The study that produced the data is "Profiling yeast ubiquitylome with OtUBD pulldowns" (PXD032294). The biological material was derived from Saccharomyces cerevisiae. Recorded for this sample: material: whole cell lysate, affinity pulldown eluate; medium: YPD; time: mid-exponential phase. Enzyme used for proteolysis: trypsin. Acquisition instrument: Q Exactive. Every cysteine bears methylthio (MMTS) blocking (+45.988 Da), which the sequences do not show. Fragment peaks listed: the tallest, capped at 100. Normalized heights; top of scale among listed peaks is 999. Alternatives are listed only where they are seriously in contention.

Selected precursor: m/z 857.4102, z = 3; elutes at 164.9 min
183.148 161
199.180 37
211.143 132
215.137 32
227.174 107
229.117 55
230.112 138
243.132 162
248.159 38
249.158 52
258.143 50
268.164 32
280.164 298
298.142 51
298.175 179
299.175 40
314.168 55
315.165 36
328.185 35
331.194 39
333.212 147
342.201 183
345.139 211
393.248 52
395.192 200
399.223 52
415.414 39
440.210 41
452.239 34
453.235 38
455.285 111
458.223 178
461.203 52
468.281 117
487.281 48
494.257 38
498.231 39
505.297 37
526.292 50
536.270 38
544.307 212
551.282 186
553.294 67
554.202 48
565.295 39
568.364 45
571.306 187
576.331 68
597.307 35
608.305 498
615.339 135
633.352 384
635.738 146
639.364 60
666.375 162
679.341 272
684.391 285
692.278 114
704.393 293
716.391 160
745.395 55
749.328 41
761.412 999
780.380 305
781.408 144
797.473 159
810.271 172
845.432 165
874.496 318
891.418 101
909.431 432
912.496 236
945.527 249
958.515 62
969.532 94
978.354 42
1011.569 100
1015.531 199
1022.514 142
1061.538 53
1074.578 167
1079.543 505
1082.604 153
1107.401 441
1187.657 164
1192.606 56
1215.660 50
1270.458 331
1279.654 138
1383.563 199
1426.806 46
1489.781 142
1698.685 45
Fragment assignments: 230.11 internal GAT | 258.14 internal ASV | 314.17 internal LEA | 333.21 y3 | 461.20 internal PAEY | 487.28 y5-18 | 505.30 y5 | 554.20 b10(2+) | 576.33 y6 | 615.34 y7-18 | 633.35 y7 | 635.74 b11(2+) | 692.28 b12(2+) | 704.39 y8 | 761.41 y9 | 810.27 b7 | 874.50 y10 | 945.53 y11 | 978.35 b9 | 1074.58 y12 | 1107.40 b10 | 1187.66 y13 | 1270.46 b11 | 1383.56 b12
Candidate sequences: {"KCDSSENPAEYILEAIGAGATASVK": 0.99}
Calculated monoisotopic mass: 2569.2040 Da
Backbone bonds with an ion: 14 of 24
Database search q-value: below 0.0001
Protein match: Protein SNQ2 (SNQ2, P32568)
Residues: 1097-1121
Organism: Saccharomyces cerevisiae
Order not fixed by the main ion series: K1-N7, P8-A9, T21-A22, S23-K25